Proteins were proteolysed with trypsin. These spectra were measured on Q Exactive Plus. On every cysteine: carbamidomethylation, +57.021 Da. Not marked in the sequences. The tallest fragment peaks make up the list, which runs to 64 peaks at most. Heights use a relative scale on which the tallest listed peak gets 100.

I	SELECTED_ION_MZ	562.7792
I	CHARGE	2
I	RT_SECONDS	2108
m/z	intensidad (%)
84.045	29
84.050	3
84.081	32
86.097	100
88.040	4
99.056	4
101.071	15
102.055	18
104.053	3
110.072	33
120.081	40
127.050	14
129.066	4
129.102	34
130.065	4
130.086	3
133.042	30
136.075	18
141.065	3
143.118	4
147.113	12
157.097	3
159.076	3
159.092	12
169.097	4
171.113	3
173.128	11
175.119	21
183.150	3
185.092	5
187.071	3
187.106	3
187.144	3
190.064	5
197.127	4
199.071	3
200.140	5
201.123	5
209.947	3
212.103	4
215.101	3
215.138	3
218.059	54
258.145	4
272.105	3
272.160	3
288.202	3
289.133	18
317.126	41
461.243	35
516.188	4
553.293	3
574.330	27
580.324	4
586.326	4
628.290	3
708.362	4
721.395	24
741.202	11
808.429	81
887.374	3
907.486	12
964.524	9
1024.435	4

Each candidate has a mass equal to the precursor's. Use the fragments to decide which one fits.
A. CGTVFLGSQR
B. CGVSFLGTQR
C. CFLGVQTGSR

The answer is B, CGVSFLGTQR.

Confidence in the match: 99%
Fragment matches: 84.045 = immonium Q-NH3, 86.097 = immonium L/I, 101.071 = immonium Q, 120.081 = immonium F, 129.102 = int GV-CO, 133.042 = a1+, 141.065 = int GT-H2O, 143.118 = int LG-CO, 157.097 = int GV, 159.076 = int GT, 169.097 = int VS-H2O, 171.113 = int LG, 175.119 = y1+, 187.106 = int VS, 190.064 = a2+, 218.059 = b2+, 272.160 = int LGT, 289.133 = a3+, 317.126 = b3+, 461.243 = y4+, 574.330 = y5+, 721.395 = y6+, 808.429 = y7+, 907.486 = y8+, 964.524 = y9+